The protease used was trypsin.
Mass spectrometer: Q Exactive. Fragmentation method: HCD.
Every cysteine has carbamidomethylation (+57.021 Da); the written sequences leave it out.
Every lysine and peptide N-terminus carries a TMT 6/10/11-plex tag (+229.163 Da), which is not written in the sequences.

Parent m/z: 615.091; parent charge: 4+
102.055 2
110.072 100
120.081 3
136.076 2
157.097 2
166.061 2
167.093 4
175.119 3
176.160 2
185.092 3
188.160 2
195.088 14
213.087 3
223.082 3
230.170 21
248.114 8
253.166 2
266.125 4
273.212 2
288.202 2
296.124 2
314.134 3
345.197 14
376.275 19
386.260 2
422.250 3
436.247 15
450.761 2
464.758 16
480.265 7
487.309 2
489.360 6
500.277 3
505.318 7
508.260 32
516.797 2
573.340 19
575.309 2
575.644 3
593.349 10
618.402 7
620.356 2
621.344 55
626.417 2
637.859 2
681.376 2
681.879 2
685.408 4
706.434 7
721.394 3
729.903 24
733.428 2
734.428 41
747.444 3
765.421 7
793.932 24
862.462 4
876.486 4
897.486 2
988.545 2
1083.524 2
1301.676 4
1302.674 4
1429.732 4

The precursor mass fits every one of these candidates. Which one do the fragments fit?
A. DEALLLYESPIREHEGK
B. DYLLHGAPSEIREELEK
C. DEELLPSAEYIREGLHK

The answer is B. b and y ions matched: 2 for A, 22 for B and 3 for C.

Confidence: near certain
Peak identities:
- 110.072: immonium H
- 621.344: b3
- 734.428: b4
- 508.260: b2
- 729.903: y10^2
- 793.932: y12^2
- 230.170: intact tag
- 573.340: y7^2
- 376.275: y1
- 464.758: b6^2
- 436.247: b5^2
- 345.197: b1
- 195.088: int HG
- 593.349: a3
- 618.402: y3
- 765.421: y11^2
- 480.265: a2
- 706.434: a4
- 505.318: y2
- 876.486: y5
- 862.462: y13^2
- 266.125: int HGA
- 167.093: int HG-CO
- 500.277: b7^2
- 575.644: y13^3 iso1
- 721.394: y10-NH3^2
- 747.444: y4
- 314.134: int PSE
- 185.092: int PS
- 296.124: int PSE-H2O
- 136.076: immonium Y
- 102.055: immonium E
- 681.879: y9^2 iso1
- 253.166: y2^2
- 157.097: int PS-CO
- 681.376: y9^2
- 637.859: y8^2
- 575.309: y13^3
- 516.797: y6^2
- 487.309: y2-H2O